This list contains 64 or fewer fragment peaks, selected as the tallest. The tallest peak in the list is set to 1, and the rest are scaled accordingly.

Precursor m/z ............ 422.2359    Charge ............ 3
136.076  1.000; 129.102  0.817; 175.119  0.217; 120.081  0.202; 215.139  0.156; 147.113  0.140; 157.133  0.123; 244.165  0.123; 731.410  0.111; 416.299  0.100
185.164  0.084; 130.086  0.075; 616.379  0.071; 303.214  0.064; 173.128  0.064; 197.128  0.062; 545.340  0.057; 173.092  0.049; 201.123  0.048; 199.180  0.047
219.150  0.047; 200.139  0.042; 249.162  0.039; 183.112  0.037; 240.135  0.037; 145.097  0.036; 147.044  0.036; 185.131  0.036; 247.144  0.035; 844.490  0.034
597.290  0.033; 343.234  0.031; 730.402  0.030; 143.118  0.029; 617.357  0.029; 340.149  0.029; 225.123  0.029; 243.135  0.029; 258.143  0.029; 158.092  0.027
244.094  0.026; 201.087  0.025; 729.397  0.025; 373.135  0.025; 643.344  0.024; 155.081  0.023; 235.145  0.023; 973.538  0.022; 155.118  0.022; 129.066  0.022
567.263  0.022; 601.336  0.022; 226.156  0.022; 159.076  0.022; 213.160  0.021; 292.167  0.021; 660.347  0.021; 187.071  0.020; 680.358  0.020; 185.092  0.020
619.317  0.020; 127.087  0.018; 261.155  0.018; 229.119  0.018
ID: YKELDAELKR (secure)
Formula: C56H93N15O18; Calculated monoisotopic mass: 1263.6823 Da; Matched intensity: 37%; Bond coverage: 8 of 9; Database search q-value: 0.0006
Ions assigned: imm Y at 136.076 | y1 at 175.119 | y6 at 731.410 | y3 at 416.299 | y5 at 616.379 | y2 at 303.214 | y4 at 545.340 | y3-NH3^2+ at 200.139 | y7 at 844.490 | y1-NH3 at 158.092 | y8 at 973.538 | b2 at 292.167

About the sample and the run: Enzyme: trypsin. The spectra come from Q Exactive HF, and fragmentation was by HCD.